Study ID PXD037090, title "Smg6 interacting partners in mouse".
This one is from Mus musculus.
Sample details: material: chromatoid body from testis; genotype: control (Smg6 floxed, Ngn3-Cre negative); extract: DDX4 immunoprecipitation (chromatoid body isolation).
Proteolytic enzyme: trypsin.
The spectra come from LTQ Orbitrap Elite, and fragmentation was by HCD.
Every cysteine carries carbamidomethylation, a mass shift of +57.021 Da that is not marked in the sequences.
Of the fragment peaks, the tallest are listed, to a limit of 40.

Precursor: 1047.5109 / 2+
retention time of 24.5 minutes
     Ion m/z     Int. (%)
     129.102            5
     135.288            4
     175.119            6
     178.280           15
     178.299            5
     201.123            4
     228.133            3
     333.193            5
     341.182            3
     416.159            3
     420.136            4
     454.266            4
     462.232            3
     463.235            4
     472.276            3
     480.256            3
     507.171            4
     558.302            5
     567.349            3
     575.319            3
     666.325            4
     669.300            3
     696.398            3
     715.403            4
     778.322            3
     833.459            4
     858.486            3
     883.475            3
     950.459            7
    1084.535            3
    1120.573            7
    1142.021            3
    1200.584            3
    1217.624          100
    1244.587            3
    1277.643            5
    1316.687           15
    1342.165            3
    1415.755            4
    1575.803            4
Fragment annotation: 1217.62 is y(12); 1316.69 is y(13); 1120.57 is y(11); 950.46 is y(9); 175.12 is y(1); 1575.80 is y(15); 666.33 is y(6); 201.12 is LS internal; 1415.76 is y(14); 420.14 is CCV internal; 463.24 is y(4)-NH3; 507.17 is SCCV internal; 480.26 is y(4); 778.32 is b(7); 341.18 is b(4)-H2O; 1200.58 is y(12)-NH3
Sequence: SALSCCVVPGLANVGEYAAR - probable, 90%
Formula: C88H144N26O29S2
Monoisotopic mass: 2093.0034 Da
Precursor error: +1.8 ppm
Explained intensity: 64%
Source protein: Kelch-like protein 10 (Klhl10, Q9D5V2)
Position in protein: 565-584